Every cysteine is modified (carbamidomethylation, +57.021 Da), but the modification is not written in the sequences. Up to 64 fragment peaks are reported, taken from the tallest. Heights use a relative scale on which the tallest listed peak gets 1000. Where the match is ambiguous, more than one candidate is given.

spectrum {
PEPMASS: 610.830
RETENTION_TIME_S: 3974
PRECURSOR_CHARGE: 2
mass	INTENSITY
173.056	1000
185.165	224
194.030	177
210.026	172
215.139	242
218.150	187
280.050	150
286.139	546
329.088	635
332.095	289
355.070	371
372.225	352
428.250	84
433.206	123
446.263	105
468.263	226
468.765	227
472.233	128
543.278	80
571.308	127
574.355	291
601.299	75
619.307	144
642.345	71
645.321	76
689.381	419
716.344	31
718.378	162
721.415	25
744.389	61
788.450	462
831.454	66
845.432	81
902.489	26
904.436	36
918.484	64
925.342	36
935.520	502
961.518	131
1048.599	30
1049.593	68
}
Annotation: y7 (788.45), y8 +F (935.52), y8^2 (468.26), y9 +I (1048.60), b2 +GD (173.06), b3 +I (286.14), b4 +F (433.21), y8-17 (918.48), y8^2+i (468.77)
Possible sequences:
1) GDIFLVRGGMR (high)
Modified residues: none; Chemical formula: C53H89N17O14S; Intensity explained: 38%; Cleavages seen: 3 of 10; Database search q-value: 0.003; Precursor neutral mass: 1219.645 Da; Order not fixed by the main ion series: G1-D2, L5-R11

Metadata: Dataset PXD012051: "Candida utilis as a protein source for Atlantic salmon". Sample from Salmo salar. Recorded for this sample: material: blood plasma. The digest was prepared with trypsin. What were the spectra measured on? Q Exactive.